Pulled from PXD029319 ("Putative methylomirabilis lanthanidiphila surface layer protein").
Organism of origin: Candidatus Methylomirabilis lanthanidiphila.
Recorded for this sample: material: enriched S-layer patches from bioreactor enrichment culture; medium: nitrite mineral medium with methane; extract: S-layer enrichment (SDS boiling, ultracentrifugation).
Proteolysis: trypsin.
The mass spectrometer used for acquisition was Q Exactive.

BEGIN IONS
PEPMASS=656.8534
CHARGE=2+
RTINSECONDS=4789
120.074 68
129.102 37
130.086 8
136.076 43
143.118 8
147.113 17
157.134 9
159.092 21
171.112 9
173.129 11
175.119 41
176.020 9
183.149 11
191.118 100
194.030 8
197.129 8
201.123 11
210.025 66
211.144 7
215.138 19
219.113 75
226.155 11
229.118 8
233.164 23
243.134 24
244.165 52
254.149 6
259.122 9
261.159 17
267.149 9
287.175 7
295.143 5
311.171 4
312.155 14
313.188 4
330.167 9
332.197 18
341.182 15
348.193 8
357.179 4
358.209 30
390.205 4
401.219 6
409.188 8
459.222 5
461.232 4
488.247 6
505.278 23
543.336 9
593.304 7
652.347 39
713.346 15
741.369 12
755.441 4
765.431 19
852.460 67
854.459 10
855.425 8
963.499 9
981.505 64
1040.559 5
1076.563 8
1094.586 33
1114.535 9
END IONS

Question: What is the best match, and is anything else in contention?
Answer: AFLESIFFNPK
Assignment confidence: 99%

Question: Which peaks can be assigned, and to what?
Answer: y1 at 147.11 | y2 at 244.17 | y3 at 358.21 | y4 at 505.28 | y5 at 652.35 | y6 at 765.43 | y7 at 852.46 | y8 at 981.51 | y9 at 1094.59 | b2 at 219.11 | b3 at 332.20 | y1-H2O at 129.10 | y1-NH3 at 130.09 | y2-H2O at 226.16 | y3-NH3 at 341.18 | y4-NH3 at 488.25 | y8-H2O at 963.50 | a2 at 191.12 | internal SI-CO at 173.13 | internal SI at 201.12 | internal LE-CO at 215.14 | internal FL-CO at 233.16 | internal LE at 243.13 | internal FL at 261.16 | internal FF-CO at 267.15 | internal FF at 295.14 | internal LES-H2O at 312.16 | internal LES at 330.17 | internal SIF at 348.19 | internal FLE at 390.21 | internal FFN at 409.19

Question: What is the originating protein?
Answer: DNA-directed RNA polymerase subunit beta (rpoB, A0A564ZMJ9), residues 393 to 403.